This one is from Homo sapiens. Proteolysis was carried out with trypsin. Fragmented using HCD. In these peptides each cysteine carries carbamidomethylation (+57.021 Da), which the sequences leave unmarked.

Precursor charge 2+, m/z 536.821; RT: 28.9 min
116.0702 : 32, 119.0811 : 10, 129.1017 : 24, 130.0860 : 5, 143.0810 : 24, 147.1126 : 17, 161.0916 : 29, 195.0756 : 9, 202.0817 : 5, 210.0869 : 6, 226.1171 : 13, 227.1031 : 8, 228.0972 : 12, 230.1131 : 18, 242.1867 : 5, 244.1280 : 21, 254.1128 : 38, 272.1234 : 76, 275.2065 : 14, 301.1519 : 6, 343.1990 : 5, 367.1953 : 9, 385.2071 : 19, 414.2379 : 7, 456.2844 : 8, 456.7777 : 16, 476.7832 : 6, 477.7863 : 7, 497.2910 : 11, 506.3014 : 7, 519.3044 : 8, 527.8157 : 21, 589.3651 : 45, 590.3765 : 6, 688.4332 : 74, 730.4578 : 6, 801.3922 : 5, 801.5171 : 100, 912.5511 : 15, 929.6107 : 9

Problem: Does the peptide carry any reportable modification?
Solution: Yes, the peptide has acetylation on the N-terminus.

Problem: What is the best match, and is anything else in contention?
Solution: [Acetyl]-TQLVSNLKK, high

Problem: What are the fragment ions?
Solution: 116.0702 a1, 129.1017 y1-H2O, 130.0860 y1-NH3, 147.1126 y1, 202.0817 int(SN), 242.1867 int(LK), 244.1280 a2, 254.1128 b2-H2O, 272.1234 b2, 275.2065 y2, 301.1519 int(VSN), 367.1953 b3-H2O, 385.2071 b3, 456.2844 y8-H2O++, 456.7777 y8-NH3++, 527.8157 p-H2O++, 589.3651 y5, 688.4332 y6, 801.5171 y7, 912.5511 y8-NH3

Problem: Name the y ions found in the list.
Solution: y1, y2, y5, y6 and y7.

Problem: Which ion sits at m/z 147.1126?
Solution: The peak at m/z 147.1126 comes from y1, that is, the last residue (K), charge 1+.

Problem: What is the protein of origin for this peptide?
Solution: Aspartate aminotransferase, mitochondrial (GOT2, P00505), residues 356 to 364.